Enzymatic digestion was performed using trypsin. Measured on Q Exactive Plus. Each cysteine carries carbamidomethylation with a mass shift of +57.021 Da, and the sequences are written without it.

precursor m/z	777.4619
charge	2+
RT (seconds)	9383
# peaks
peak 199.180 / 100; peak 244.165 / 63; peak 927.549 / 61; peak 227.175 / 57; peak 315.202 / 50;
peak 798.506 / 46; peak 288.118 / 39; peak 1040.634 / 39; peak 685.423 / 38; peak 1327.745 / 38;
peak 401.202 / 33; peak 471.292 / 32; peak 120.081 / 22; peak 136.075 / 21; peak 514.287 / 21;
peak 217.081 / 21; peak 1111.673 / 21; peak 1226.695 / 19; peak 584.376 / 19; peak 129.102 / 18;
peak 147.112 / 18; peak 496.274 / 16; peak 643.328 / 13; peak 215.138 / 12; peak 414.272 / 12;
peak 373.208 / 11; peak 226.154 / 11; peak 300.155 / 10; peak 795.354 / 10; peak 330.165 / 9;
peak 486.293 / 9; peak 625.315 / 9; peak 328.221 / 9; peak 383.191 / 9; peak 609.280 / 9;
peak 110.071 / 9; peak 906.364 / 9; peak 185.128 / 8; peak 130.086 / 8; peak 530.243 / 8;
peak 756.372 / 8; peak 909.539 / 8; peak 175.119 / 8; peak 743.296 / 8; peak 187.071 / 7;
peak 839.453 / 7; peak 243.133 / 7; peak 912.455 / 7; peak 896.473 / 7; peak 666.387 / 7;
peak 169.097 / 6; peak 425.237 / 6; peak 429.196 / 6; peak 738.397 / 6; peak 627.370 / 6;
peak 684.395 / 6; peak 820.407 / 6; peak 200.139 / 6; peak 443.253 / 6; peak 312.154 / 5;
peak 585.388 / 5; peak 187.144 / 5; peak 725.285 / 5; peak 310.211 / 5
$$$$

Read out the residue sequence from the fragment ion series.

The precursor at m/z 777.4619, charge 2+, has a neutral mass of 1552.909 Da.

With water plus a proton (19.018) as the starting point, the y ladder from the C-terminus reads:
y1 147.112: +128.094 = K
y2 244.165: +97.053 = P
y3 315.202: +71.037 = A
y4 414.272: +99.070 = V
y5 471.292: +57.020 = G
y6 584.376: +113.084 = L/I
y7 685.423: +101.047 = T
y8 798.506: +113.083 = L/I
y9 927.549: +129.043 = E
y10 1040.634: +113.085 = L/I
y11 1111.673: +71.039 = A
y12 1226.695: +115.022 = D
y13 1327.745: +101.050 = T
Step from the last y ion to MH+: 226.17 = a gap consistent with L/I + L/I

b ladder from the N-terminus, baseline proton = 1.007:
b2 227.175: +226.168 = a gap consistent with L/I + L/I
b3 328.221: +101.046 = T
b4 443.253: +115.032 = D
b5 514.287: +71.034 = A
b6 627.370: +113.083 = L/I

The steps fix [gap 226.168]TDALELTLGVAPK, where a mass stands for residues that they leave open. Each L may be isoleucine.

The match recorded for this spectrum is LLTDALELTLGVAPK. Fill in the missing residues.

LL weighs 226.168, for the gap of 226.168.
Total: 1552.908 Da calculated, 1552.909 Da from the precursor.

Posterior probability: 99%
Assignments: y1-H2O+ (129.102), y1-NH3+ (130.086), y1+ (147.112), int AP (169.097), int AL (185.128), int DA (187.071), int LT-CO (187.144), a2+ (199.180), int LT (215.138), int TD (217.081), y2-H2O+ (226.154), b2+ (227.175), int LE (243.133), y2+ (244.165), int TDA (288.118), int DAL (300.155), b3-H2O+ (310.211), int LTD-H2O (312.154), y3+ (315.202), b3+ (328.221), int LTD (330.165), int LTDA (401.202), y4+ (414.272), b4-H2O+ (425.237), int DALE (429.196), b4+ (443.253), y5+ (471.292), a5+ (486.293), b5-H2O+ (496.274), b5+ (514.287), y6+ (584.376), b6+ (627.370), y7+ (685.423), b7-H2O+ (738.397), y8+ (798.506), y9-H2O+ (909.539), y9+ (927.549), y10+ (1040.634), y11+ (1111.673), y12+ (1226.695), y13+ (1327.745)